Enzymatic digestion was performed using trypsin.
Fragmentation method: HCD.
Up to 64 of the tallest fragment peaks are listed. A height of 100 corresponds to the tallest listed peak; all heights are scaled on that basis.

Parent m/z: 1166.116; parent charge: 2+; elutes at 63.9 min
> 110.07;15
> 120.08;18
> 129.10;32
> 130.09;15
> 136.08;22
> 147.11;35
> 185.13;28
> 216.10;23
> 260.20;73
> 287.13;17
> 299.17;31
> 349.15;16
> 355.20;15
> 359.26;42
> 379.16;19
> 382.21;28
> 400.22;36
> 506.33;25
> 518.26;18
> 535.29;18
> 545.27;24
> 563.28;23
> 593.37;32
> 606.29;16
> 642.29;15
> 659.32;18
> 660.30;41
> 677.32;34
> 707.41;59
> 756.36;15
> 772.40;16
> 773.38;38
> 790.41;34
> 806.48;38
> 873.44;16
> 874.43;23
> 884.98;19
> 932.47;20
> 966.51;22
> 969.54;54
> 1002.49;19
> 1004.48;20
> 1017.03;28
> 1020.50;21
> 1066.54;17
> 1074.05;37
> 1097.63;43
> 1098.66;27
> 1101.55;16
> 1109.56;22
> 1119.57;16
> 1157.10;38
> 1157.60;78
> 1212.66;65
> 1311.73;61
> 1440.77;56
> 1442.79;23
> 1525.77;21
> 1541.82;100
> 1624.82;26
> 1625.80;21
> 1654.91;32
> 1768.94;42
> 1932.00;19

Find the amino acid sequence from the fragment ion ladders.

Precursor m/z 1166.116, charge 2+, neutral mass 2330.217 Da.

Take water plus a proton (19.018) as the start and read the y series from the C-terminus:
y1 147.11: +128.09 = K
y2 260.20: +113.09 = L/I
y3 359.26: +99.06 = V
y4 506.33: +147.07 = F
y5 593.37: +87.04 = S
y6 707.41: +114.04 = N
y7 806.48: +99.07 = V
y8 969.54: +163.06 = Y
y9 1097.63: +128.09 = K
y10 1212.66: +115.03 = D
y11 1311.73: +99.07 = V
y12 1440.77: +129.04 = E
y13 1541.82: +101.05 = T
y14 1654.91: +113.09 = L/I
y15 1768.94: +114.03 = N
y16 1932.00: +163.06 = Y
From the last y ion to the whole peptide (MH+): 399.22 = a stretch of undetermined residues

b ions: N-terminus first, starting mass one proton (1.007):
b2 185.13: +184.12 = possibly A + L/I
b3 299.17: +114.04 = N
b4 400.22: +101.05 = T
b5 563.28: +163.06 = Y
b6 677.32: +114.04 = N
b7 790.41: +113.09 = L/I
b9 1020.50: +230.09 = possibly E + T, or M + V
b10 1119.57: +99.07 = V
b? 1525.77: +406.20 = a stretch of undetermined residues
b? 1624.82: +99.05 = V

From these steps alone: [184.12]NTYNLTEVDKYVNSFVLK. Read L as L or I.

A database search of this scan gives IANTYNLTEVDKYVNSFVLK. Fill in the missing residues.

Gap 184.12 -> IA (184.121)
The whole peptide comes to 2330.216 Da, against 2330.217 measured.

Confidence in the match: firm, 99%
Fragment matches: y1 at 147.11; y2 at 260.20; y3 at 359.26; y4 at 506.33; y5 at 593.37; y6 at 707.41; y7 at 806.48; y8 at 969.54; y9 at 1097.63; y10 at 1212.66; y11 at 1311.73; y12 at 1440.77; y13 at 1541.82; y14 at 1654.91; y15 at 1768.94; y15^2 at 884.98; y16 at 1932.00; y16^2 at 966.51; y17^2 at 1017.03; y18^2 at 1074.05; y19^2 at 1109.56; b2 at 185.13; b3 at 299.17; b4 at 400.22; b5 at 563.28; b6 at 677.32; b7 at 790.41; b9 at 1020.50; b10 at 1119.57; b13 at 1525.77; b14 at 1624.82; y1-H2O at 129.10; y1-NH3 at 130.09; b4-H2O at 382.21; b5-H2O at 545.27; b6-H2O at 659.32; b6-NH3 at 660.30; b7-H2O at 772.40; b7-NH3 at 773.38; b8-H2O at 873.44; b8-NH3 at 874.43; b9-H2O at 1002.49; b10-H2O at 1101.55; a5 at 535.29; precursor-H2O^2 at 1157.10; precursor-NH3^2 at 1157.60; internal NT at 216.10; internal ANT at 287.13; internal NSF at 349.15; internal NTY at 379.16; F immonium at 120.08; Y immonium at 136.08